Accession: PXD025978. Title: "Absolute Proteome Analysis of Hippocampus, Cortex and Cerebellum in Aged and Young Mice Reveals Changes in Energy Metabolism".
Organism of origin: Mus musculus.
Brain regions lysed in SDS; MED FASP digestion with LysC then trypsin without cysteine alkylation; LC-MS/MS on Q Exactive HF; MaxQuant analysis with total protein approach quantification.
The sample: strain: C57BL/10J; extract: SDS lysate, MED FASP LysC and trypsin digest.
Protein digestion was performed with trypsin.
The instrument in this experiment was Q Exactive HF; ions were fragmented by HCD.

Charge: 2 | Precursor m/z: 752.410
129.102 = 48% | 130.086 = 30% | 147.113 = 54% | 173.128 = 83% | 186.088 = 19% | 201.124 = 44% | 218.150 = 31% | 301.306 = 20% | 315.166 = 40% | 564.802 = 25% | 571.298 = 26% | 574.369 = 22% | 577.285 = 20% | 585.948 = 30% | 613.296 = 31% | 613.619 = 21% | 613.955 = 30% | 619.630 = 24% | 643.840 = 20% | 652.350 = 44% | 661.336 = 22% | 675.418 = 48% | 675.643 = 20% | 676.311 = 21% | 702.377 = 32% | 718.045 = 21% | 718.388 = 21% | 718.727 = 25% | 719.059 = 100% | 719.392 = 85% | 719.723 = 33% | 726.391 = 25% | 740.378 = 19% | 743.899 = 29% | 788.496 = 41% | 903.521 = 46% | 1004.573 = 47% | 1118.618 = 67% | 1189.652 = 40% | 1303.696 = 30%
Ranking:
1. SLNANTDITSLARK (confident, 98%)
PTMs: none | Share of listed intensity explained: 52% | Bonds covered: 9 of 13 | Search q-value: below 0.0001 | Observed mass: 1502.805 Da | Order not fixed by the main ion series: S1-L2, S10-R13
Explained peaks: y1+ = 147.11, y5+ = 574.37, y6+ = 675.42, y7+ = 788.50, y8+ = 903.52, y9+ = 1004.57, y10+ = 1118.62, y11+ = 1189.65, y12+ = 1303.70, y12++ = 652.35, b2+ = 201.12, b3+ = 315.17, y1-H2O+ = 129.10, y1-NH3+ = 130.09, y12-NH3++ = 643.84, a2+ = 173.13, p-NH3++ = 743.90, internal NA = 186.09